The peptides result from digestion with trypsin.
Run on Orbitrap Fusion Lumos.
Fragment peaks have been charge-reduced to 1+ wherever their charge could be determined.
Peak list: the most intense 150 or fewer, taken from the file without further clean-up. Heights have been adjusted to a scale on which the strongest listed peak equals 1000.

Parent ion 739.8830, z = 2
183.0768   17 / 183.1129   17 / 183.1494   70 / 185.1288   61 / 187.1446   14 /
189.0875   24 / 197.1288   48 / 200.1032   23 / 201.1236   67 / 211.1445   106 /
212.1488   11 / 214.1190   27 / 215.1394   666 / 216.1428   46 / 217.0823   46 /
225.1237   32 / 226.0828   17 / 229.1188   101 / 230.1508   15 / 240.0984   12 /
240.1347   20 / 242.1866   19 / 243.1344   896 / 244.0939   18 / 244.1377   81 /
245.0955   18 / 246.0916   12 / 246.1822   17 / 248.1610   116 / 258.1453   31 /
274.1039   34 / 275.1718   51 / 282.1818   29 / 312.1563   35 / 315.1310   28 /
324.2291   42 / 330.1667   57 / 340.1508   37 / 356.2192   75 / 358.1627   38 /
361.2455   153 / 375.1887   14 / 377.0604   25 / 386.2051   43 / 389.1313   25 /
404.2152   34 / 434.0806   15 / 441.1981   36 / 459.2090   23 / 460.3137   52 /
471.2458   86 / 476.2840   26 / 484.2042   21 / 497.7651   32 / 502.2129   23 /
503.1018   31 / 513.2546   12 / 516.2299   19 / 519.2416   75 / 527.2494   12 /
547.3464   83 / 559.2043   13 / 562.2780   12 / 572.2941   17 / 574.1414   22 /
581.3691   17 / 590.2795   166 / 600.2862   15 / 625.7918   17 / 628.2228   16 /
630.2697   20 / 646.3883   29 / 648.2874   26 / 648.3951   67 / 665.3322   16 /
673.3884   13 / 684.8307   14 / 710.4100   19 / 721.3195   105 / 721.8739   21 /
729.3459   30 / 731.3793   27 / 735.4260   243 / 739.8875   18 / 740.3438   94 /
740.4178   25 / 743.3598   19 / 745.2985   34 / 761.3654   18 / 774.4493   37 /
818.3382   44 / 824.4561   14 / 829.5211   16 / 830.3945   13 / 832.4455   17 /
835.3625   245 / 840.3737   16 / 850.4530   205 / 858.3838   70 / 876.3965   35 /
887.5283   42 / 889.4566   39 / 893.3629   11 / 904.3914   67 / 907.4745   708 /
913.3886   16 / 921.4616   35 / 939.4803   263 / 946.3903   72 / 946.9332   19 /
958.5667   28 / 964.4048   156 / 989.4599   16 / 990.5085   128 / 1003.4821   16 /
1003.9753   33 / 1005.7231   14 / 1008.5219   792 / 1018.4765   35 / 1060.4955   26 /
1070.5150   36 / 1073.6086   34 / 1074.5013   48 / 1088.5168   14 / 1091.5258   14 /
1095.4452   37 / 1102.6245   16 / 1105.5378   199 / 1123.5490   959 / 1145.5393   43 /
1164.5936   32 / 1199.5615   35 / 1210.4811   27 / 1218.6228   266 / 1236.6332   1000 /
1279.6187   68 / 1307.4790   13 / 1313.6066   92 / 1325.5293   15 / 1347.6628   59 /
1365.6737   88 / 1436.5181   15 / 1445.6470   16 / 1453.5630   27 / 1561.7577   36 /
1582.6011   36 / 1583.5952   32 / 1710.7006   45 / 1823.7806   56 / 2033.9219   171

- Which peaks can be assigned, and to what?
  189.0875 = int. ST; 201.1236 = int. LD-CO; 215.1394 = a2; 216.1428 = a2 isotope; 217.0823 = int. DT; 225.1237 = b2-H2O; 229.1188 = int. LD; 230.1508 = y2-H2O; 243.1344 = b2; 244.1377 = b2 isotope; 248.1610 = y2; 274.1039 = int. DTG; 312.1563 = int. LDT-H2O; 330.1667 = int. LDT; 340.1508 = int. ELD-H2O; 356.2192 = b3; 358.1627 = int. ELD; 361.2455 = y3; 375.1887 = int. STSV; 389.1313 = int. DTGD; 459.2090 = int. ELDT; 460.3137 = y4; 471.2458 = b4; 547.3464 = y5; 562.2780 = y11 2+; 572.2941 = b5; 648.3951 = y6; 735.4260 = y7; 739.8875 = precursor 2+; 832.4455 = y8-H2O; 850.4530 = y8; 889.4566 = y9-H2O; 907.4745 = y9; 990.5085 = y10-H2O; 1008.5219 = y10; 1105.5378 = y11-H2O; 1123.5490 = y11; 1218.6228 = y12-H2O; 1236.6332 = y12; 1347.6628 = y13-H2O; 1365.6737 = y13

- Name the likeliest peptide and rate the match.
  LELDTGDSTSVLTK [99%]

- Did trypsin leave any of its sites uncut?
  None present.

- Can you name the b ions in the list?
  b2, b3, b4 and b5.